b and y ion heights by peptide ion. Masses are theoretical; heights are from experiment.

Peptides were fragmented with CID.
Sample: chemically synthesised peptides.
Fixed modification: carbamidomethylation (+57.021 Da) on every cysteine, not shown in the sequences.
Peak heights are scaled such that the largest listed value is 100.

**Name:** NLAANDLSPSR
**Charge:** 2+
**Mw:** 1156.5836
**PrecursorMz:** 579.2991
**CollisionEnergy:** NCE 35
mass/charge | INTENSITY % | Annotation
228.134 | 37.0 | b2
262.151 | 1.0 | y2
299.171 | 29.0 | b3
359.204 | 67.0 | y3
370.208 | 14.0 | b4
446.236 | 59.0 | y4
465.736 | 4.0 | y9^2
484.251 | 5.0 | b5
522.278 | 3.0 | y10^2
559.320 | 15.0 | y5
599.278 | 9.0 | b6
674.347 | 12.0 | y6
712.362 | 17.0 | b7
788.390 | 40.0 | y7
799.394 | 27.0 | b8
859.427 | 69.0 | y8
896.447 | 1.0 | b9
930.464 | 100.0 | y9
983.479 | 2.0 | b10

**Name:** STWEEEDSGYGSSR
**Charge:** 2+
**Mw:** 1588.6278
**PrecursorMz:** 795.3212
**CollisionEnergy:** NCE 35
mass/charge | INTENSITY % | Annotation
262.151 | 6.0 | y2
349.183 | 10.0 | y3
357.164 | 10.0 | y7^2
375.166 | 2.0 | b3
406.204 | 51.0 | y4
504.209 | 13.0 | b4
543.720 | 2.0 | y10^2
569.268 | 22.0 | y5
608.242 | 2.0 | y11^2
626.289 | 41.0 | y6
633.251 | 11.0 | b5
701.281 | 100.0 | y12^2
713.321 | 41.0 | y7
751.805 | 7.0 | y13^2
762.294 | 23.0 | b6
828.348 | 44.0 | y8
877.321 | 22.0 | b7
957.391 | 49.0 | y9
964.353 | 20.0 | b8
1021.375 | 12.0 | b9
1086.433 | 52.0 | y10
1184.438 | 37.0 | b10
1215.476 | 27.0 | y11
1241.459 | 9.0 | b11
1328.491 | 12.0 | b12
1401.555 | 5.0 | y12
1415.523 | 3.0 | b13

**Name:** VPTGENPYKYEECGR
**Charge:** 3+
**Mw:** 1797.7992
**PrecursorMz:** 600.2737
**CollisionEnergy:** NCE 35
mass/charge | INTENSITY % | Annotation
197.128 | 5.0 | b2
392.171 | 5.0 | y3
407.163 | 5.0 | y6^2
471.211 | 5.0 | y7^2
521.214 | 10.0 | y4
650.256 | 10.0 | y5
658.290 | 10.0 | y10^2
751.322 | 30.0 | y12^2
801.846 | 100.0 | y13^2
813.320 | 17.5 | y6
850.373 | 45.0 | y14^2
858.399 | 5.0 | b8
941.415 | 2.5 | y7

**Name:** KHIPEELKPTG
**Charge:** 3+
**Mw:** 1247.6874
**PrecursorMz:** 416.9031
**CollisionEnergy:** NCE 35
mass/charge | INTENSITY % | Annotation
177.087 | 3.0 | y2
238.653 | 4.0 | b4^2
258.163 | 7.0 | y5^2
266.161 | 11.0 | b2
274.140 | 27.0 | y3
303.174 | 17.0 | b5^2
322.684 | 2.0 | y6^2
367.695 | 38.0 | b6^2
379.245 | 70.0 | b3
387.206 | 3.0 | y7^2
402.235 | 45.0 | y4
424.237 | 5.0 | b7^2
435.732 | 100.0 | y8^2
476.298 | 3.0 | b4
488.285 | 5.0 | b8^2
492.274 | 22.0 | y9^2
515.319 | 55.0 | y5
536.811 | 4.0 | b9^2
560.803 | 4.0 | y10^2
587.335 | 21.0 | b10^2
605.341 | 9.0 | b5
644.361 | 41.0 | y6
734.383 | 5.0 | b6
773.404 | 9.0 | y7
847.467 | 4.0 | b7
870.457 | 3.0 | y8

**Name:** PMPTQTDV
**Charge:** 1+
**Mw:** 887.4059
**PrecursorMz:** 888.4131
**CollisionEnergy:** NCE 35
mass/charge | INTENSITY % | Annotation
427.201 | 1.0 | b4
462.219 | 2.0 | y4
555.260 | 4.0 | b5
656.307 | 4.0 | b6
660.320 | 100.0 | y6
771.334 | 15.0 | b7
791.360 | 3.0 | y7

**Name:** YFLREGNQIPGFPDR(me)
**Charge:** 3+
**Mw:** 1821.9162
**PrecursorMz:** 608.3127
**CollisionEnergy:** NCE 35
mass/charge | INTENSITY % | Annotation
351.682 | 38.0 | y6^2
401.214 | 4.0 | y3
504.749 | 15.0 | b8^2
548.283 | 5.0 | y4
561.291 | 74.0 | b9^2
580.324 | 2.0 | b4
702.357 | 100.0 | y6
711.862 | 3.0 | b12^2
756.900 | 3.0 | y13^2
815.441 | 1.0 | y7
1008.490 | 7.0 | b8
1121.574 | 16.0 | b9

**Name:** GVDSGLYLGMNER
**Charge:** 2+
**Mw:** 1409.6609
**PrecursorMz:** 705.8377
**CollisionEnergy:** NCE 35
mass/charge | INTENSITY % | Annotation
272.124 | 3.0 | b3
304.162 | 4.0 | y2
359.156 | 3.0 | b4
416.178 | 3.0 | b5
418.204 | 19.0 | y3
498.253 | 1.0 | y8^2
526.763 | 2.0 | y9^2
529.262 | 21.0 | b6
549.245 | 15.0 | y4
570.279 | 3.0 | y10^2
606.266 | 100.0 | y5
627.793 | 9.0 | y11^2
677.327 | 4.0 | y12^2
692.325 | 31.0 | b7
719.350 | 49.0 | y6
805.409 | 57.0 | b8
862.430 | 11.0 | b9
882.414 | 52.0 | y7
993.471 | 15.0 | b10
995.498 | 11.0 | y8
1052.519 | 9.0 | y9
1107.514 | 4.0 | b11
1139.551 | 6.0 | y10
1236.557 | 4.0 | b12
1254.578 | 3.0 | y11